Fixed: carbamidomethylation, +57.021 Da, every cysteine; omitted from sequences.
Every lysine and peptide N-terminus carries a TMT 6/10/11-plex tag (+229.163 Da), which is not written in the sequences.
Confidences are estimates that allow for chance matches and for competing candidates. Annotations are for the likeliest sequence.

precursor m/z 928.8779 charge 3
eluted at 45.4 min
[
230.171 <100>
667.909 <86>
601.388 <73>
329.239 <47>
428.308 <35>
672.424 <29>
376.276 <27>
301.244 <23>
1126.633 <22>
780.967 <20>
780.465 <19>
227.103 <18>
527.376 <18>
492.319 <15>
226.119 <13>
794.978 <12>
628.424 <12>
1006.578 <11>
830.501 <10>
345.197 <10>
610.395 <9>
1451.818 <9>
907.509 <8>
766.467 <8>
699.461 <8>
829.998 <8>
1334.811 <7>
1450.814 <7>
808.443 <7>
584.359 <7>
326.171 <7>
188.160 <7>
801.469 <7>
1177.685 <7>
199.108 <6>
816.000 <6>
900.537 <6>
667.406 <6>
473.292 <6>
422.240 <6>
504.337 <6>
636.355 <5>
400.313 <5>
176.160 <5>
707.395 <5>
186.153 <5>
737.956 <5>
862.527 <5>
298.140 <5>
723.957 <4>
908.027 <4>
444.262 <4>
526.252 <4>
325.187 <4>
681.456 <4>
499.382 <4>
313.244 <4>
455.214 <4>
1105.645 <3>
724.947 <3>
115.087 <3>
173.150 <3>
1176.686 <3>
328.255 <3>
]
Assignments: 199.11 is internal PE-28, 226.12 is internal PQ, 227.10 is internal PE, 230.17 is cleaved tag, 298.14 is internal EAP, 301.24 is a1, 325.19 is internal PQV, 326.17 is internal VPE, 329.24 is b1, 376.28 is y1, 400.31 is a2, 422.24 is internal PQVP, 428.31 is b2, 455.21 is internal PEVE, 473.29 is internal KD, 499.38 is a3, 504.34 is y2, 526.25 is internal PEVEA, 527.38 is b3, 584.36 is y3-17, 601.39 is y3, 610.40 is b7^2+, 628.42 is b4, 636.36 is internal YKD, 667.91 is b8^2+, 672.42 is y4, 681.46 is b5-18, 699.46 is b5, 707.40 is internal AYKD, 780.47 is b10^2+, 780.97 is b10^2+ iso1, 801.47 is y5, 830.00 is b11^2+, 830.50 is b11^2+ iso1, 862.53 is b6, 900.54 is y6, 1126.63 is y8, 1334.81 is b8, 1450.81 is y11, 1451.82 is y11 iso1
Matches:
1) VVVTAYKDPQVPEVEAPQK, confident
Mods: only the fixed ones; Molecular formula: C119[13C]12H213N26[15N]3O36; Monoisotopic mass: 2783.6042 Da; Explained intensity: 83%; Bond coverage: 16 of 18; Neutral mass: 2783.612 Da

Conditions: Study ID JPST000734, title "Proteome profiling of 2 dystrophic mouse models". Material from Mus musculus was analysed. The sample: strain: C57BL/6 background; material: tibialis anterior muscle; health: mixed: healthy and Duchenne muscular dystrophy models; time: 80 weeks of age; multiplexed genotypes: wild type, mdx, mdx52 (3 mice each); fraction: IEF fraction 67. Protease for the digest: trypsin. Acquired on Q Exactive with HCD.